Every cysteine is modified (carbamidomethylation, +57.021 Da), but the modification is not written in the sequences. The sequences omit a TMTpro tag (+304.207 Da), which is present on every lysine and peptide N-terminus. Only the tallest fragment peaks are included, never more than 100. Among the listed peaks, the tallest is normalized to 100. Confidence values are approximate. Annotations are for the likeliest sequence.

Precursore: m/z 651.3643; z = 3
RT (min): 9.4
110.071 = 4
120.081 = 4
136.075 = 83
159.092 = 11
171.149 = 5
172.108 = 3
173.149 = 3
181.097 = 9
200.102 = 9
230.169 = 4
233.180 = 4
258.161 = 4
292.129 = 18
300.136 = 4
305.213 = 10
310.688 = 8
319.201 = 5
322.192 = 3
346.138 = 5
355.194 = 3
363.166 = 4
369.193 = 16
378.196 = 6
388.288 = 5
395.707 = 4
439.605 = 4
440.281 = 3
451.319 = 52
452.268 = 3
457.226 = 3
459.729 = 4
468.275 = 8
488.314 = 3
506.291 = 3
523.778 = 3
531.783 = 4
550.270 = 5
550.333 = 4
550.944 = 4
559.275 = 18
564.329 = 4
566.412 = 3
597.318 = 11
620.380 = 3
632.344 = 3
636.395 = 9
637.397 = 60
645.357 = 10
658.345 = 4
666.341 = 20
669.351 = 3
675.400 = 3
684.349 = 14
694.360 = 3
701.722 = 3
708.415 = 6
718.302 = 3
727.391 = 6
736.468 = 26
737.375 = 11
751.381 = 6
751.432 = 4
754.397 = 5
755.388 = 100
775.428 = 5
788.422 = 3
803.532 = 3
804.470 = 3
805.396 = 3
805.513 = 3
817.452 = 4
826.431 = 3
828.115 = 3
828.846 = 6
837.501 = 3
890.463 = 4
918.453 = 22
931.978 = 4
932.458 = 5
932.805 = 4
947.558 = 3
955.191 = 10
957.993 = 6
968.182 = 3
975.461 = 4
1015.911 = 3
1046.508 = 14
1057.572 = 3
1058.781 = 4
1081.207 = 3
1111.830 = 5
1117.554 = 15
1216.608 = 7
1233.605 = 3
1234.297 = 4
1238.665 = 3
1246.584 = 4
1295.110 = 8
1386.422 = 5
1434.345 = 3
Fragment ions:
Y immonium: 136.075
W immonium: 159.092
int(QA-CO): 172.108
int(QA): 200.102
int(YQ): 292.129
intact tag: 305.213
y2-NH3++: 310.688
y2++: 319.201
int(AYQ): 363.166
a1: 440.281
y1: 451.319
b1: 468.275
b2: 597.318
y2: 637.397
precursor-H2O+++: 645.357
b3-H2O: 666.341
b3: 684.349
a4: 727.391
y3: 736.468
b4-H2O: 737.375
b4: 755.388
b5: 918.453
b6: 1046.508
b7: 1117.554
b8: 1216.608
Candidate sequences:
  YESAYQAVVWK, secure, 99%
Mods: only the fixed ones
Calculated monoisotopic mass: 1951.0700 Da
Bond coverage: 10 of 10
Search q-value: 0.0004
Source protein: Stonin-1 (STON1, Q9Y6Q2)
Location: 624-634
Organism: Homo sapiens
Order not shown by the fragments: none

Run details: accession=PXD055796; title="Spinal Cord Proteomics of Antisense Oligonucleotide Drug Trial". The sample under study is from Homo sapiens. Conditions of this sample: run type: fraction series; material: spinal cord tissue; extract: high-pH reversed-phase peptide fraction; fraction: 05. Enzyme: trypsin. Acquisition details: instrument Orbitrap Astral, fragmentation HCD.